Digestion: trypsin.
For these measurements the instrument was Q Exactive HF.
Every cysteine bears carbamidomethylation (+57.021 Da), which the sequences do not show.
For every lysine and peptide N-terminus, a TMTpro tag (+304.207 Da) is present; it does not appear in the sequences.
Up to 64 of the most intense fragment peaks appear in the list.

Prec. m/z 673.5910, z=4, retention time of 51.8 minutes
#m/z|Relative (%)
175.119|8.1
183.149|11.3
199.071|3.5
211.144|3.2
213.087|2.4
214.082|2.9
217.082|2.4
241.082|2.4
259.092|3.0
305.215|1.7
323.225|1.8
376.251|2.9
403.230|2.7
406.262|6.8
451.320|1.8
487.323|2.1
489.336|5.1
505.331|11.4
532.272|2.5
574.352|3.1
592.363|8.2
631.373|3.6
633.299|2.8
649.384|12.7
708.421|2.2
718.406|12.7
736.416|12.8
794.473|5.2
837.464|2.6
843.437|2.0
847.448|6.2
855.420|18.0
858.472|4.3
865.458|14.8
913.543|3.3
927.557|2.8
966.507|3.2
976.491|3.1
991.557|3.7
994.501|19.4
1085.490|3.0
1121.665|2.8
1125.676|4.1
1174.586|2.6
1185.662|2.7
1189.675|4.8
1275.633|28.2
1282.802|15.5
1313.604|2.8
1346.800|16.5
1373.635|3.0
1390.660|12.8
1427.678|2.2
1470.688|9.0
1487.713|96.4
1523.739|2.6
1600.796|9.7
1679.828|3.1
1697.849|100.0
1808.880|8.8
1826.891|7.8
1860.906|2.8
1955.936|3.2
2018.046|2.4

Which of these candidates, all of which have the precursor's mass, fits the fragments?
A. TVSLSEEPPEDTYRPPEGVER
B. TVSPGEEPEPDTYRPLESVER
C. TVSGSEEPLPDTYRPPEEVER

Best fit: C

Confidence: very high, 99%
Matched peaks: 1697.849 -> y14; 1487.713 -> y12; 1275.633 -> y10; 994.501 -> b7; 855.420 -> y7; 865.458 -> b6; 1390.660 -> y11; 736.416 -> b5; 649.384 -> b4; 718.406 -> b5-H2O; 505.331 -> b2; 183.149 -> int. PL-CO; 1600.796 -> y13; 1470.688 -> y12-NH3; 1808.880 -> y15-H2O; 592.363 -> b3; 175.119 -> y1; 1826.891 -> y15; 406.262 -> b1; 847.448 -> b6-H2O; 631.373 -> b4-H2O; 199.071 -> int. SE-H2O; 1955.936 -> y16; 211.144 -> int. PL; 966.507 -> a7; 574.352 -> b3-H2O; 1679.828 -> y14-H2O; 976.491 -> b7-H2O; 1085.490 -> y19-NH3 2+; 259.092 -> int. EE; 1373.635 -> y11-NH3; 633.299 -> int. PDTYR; 403.230 -> y3; 1174.586 -> y9; 837.464 -> a6; 532.272 -> y4; 213.087 -> int. PD; 217.082 -> int. SE; 241.082 -> int. EE-H2O; 708.421 -> a5; 487.323 -> b2-H2O; 305.215 -> intact tag